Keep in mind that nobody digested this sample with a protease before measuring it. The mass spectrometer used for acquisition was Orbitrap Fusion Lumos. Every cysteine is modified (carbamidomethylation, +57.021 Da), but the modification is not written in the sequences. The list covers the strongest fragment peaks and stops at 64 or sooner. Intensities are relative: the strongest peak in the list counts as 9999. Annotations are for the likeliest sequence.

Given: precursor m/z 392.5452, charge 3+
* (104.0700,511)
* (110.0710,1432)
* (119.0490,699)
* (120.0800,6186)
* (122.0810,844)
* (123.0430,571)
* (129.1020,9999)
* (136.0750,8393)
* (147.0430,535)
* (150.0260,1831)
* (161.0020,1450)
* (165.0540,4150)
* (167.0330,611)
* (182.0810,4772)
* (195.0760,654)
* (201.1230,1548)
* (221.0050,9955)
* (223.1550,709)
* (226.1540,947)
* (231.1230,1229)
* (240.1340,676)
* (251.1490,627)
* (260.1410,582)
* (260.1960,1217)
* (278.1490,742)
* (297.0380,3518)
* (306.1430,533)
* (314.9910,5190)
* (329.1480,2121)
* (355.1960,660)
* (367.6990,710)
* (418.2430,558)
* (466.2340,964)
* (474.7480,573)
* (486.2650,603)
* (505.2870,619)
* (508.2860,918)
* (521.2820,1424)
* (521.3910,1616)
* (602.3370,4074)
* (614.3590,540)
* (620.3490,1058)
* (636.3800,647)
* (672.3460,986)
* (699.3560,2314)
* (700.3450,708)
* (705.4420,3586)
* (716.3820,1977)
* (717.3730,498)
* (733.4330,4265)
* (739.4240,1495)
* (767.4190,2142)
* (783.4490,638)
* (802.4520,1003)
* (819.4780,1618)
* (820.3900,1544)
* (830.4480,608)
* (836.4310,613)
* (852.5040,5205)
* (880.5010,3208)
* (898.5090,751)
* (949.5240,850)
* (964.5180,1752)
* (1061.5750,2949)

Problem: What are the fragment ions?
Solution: y1+ +Y (182.0810), y2+ +F (329.1480), y6+ (836.4310), y7+ +K (964.5180), y8+ +P (1061.5750), b6++ (367.6990), b2-NH3+ (195.0760), b6-H2O+ (716.3820), b6-NH3+ (717.3730), b7-NH3+ (830.4480), int. PKE (355.1960), int. EKHI (508.2860), int. PKEKH (620.3490), int. PKEKHI (733.4330), Imm-H (110.0710), Imm-F (120.0800), Imm-Y (136.0750)

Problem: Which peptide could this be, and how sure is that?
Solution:
1) NPKEKHIFY, 99%

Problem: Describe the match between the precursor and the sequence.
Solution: Compared with the calculated m/z (392.5451), the error amounts to +0.2 ppm.

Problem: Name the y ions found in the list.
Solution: y1, y2, y6, y7 and y8.

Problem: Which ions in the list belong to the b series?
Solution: b6.

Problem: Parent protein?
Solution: DNA excision repair protein ERCC-6-like 2 (ERCC6L2, Q5T890, Homo sapiens), residues 856 to 864.